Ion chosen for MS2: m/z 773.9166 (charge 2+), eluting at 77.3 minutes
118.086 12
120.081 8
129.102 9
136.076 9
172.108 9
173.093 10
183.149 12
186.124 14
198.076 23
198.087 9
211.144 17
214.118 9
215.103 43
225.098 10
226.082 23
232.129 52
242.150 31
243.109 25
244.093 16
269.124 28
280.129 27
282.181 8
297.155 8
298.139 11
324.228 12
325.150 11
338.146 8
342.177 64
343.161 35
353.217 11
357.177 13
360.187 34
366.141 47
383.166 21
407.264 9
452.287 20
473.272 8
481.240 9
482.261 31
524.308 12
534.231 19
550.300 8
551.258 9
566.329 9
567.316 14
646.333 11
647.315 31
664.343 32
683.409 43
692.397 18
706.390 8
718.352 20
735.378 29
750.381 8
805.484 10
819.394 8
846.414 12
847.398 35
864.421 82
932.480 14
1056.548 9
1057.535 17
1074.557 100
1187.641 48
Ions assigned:
- y1, 118.09
- y2, 232.13
- y3, 360.19
- y4, 473.27
- y6, 683.41
- b4, 269.12
- b5, 383.17
- b7, 551.26
- b8, 664.34
- b9, 735.38
- b10, 864.42
- b12, 1074.56
- b13, 1187.64
- y2-H2O, 214.12
- y2-NH3, 215.10
- y3-H2O, 342.18
- y3-NH3, 343.16
- b5-NH3, 366.14
- b7-NH3, 534.23
- b8-H2O, 646.33
- b8-NH3, 647.32
- b9-NH3, 718.35
- b10-H2O, 846.41
- b10-NH3, 847.40
- b12-H2O, 1056.55
- b12-NH3, 1057.54
- internal PL-CO, 183.15
- internal PL, 211.14
- internal IQ, 242.15
- internal QN, 243.11
- internal AEP-H2O, 280.13
- internal PAL, 282.18
- internal AEP, 298.14
- internal PLI, 324.23
- internal PALA, 353.22
- internal PLIQ, 452.29
- internal PALAE, 482.26
- internal PGNPAL, 550.30
- internal PLIQN, 566.33
Putative IDs: {"GGPGNPALAEPLIQNV": "99%"}
Modified residues: none; Calculated mass: 1545.8151 Da; Bond coverage: 10 of 15; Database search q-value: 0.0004; Protein's organism: Homo sapiens; Neutral mass: 1545.819 Da

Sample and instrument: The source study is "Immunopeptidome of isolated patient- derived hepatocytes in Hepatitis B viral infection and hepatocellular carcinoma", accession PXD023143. Taxon: Homo sapiens. Recorded for this sample: extract: HLA-I bound peptides (immunoprecipitation). Prep note: protease digestion skipped. The fragmentation method was HCD, and the measurements were made on Orbitrap Fusion Lumos.